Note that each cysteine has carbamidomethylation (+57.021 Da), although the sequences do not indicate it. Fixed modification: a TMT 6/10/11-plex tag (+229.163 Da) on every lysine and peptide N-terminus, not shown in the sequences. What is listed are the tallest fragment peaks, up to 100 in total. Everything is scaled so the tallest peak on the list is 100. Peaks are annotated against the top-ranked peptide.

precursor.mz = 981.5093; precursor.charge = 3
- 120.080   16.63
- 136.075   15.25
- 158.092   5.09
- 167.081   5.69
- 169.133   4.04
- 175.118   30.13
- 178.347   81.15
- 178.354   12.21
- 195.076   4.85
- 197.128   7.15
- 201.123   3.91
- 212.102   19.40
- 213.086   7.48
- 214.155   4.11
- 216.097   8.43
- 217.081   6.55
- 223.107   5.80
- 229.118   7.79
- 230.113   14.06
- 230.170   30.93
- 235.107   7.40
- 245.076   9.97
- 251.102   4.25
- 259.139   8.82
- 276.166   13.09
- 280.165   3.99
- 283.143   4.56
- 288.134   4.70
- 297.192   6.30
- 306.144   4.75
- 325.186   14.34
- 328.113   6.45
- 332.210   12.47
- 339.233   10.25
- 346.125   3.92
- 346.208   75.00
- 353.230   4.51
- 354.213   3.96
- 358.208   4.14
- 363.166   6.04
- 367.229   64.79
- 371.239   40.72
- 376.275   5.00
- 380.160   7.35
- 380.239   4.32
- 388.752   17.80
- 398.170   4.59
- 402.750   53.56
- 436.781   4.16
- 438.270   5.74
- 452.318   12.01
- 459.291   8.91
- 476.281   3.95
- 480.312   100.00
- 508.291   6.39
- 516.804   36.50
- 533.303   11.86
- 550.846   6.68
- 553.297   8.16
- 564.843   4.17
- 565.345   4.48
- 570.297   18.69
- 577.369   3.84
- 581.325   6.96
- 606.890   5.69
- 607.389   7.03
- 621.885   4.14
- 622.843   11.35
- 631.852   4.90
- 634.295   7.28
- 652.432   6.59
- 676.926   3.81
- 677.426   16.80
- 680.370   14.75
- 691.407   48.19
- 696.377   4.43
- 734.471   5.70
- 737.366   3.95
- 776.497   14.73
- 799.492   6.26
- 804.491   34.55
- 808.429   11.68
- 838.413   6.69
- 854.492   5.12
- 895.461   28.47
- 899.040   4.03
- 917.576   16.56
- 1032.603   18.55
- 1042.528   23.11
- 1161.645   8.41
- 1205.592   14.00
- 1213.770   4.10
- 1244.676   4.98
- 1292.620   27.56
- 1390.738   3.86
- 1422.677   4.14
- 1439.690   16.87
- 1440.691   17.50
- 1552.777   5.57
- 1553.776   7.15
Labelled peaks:
- immonium F, 120.080
- immonium Y, 136.075
- y1-17, 158.092
- y1, 175.118
- int. TV, 201.123
- int. PN, 212.102
- int. SQ, 216.097
- int. DE-28, 217.081
- int. SY-28, 223.107
- int. LD, 229.118
- int. TQ, 230.113
- intact tag, 230.170
- int. FS, 235.107
- int. DE, 245.076
- int. SY, 251.102
- y2-17, 259.139
- y2, 276.166
- int. FGT-18, 288.134
- int. FGT, 306.144
- int. LPN, 325.186
- int. DET-18, 328.113
- a1, 339.233
- int. DET, 346.125
- b4^2, 346.208
- y3-17, 358.208
- int. FSQ, 363.166
- b1, 367.229
- int. FSY-18, 380.160
- int. FSY, 398.170
- b5^2, 402.750
- int. LPNL, 438.270
- a2, 452.318
- b6^2, 459.291
- y4, 476.281
- b2, 480.312
- b7-17^2, 508.291
- b7^2, 516.804
- y5, 533.303
- int. PNLLD, 553.297
- b3, 577.369
- b8^2, 581.325
- b9-18^2, 622.843
- b9^2, 631.852
- y6, 680.370
- b4, 691.407
- a5, 776.497
- b5, 804.491
- y7, 808.429
- y8, 895.461
- b6, 917.576
- b7, 1032.603
- y9, 1042.528
- b8, 1161.645
- y10, 1205.592
- b9-18, 1244.676
- y11, 1292.620
- b10, 1390.738
- y12-17, 1422.677
- y12, 1439.690
- y12 M+1, 1440.691
- y13, 1552.777
- y13 M+1, 1553.776
Peptide: HLPNLLDETQIFSYFSQFGTVTR - near certain
Mods: only the fixed ones | Calculated mass: 2941.5177 Da | Matched intensity: 74% | Cleavages seen: 21 of 22 | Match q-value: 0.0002 | Protein: MKI67 FHA domain-interacting nucleolar phosphoprotein (NIFK, Q9BYG3) | Protein positions: 51-73 | Measured neutral mass: 2941.506 Da | Stretches of unproven order: T20-V21

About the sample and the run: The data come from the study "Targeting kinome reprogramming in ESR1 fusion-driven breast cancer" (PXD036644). The study's record names Homo sapiens and Mus musculus. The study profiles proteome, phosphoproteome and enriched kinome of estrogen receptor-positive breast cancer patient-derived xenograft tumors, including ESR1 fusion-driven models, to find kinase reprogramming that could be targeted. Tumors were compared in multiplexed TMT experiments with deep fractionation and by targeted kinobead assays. Experimental condition: material: patient-derived xenograft tumor; clinical group: ER-positive breast cancer; fraction: 05. Enzymatic digestion was performed using trypsin. Instrument: LTQ Orbitrap (fragmentation by HCD).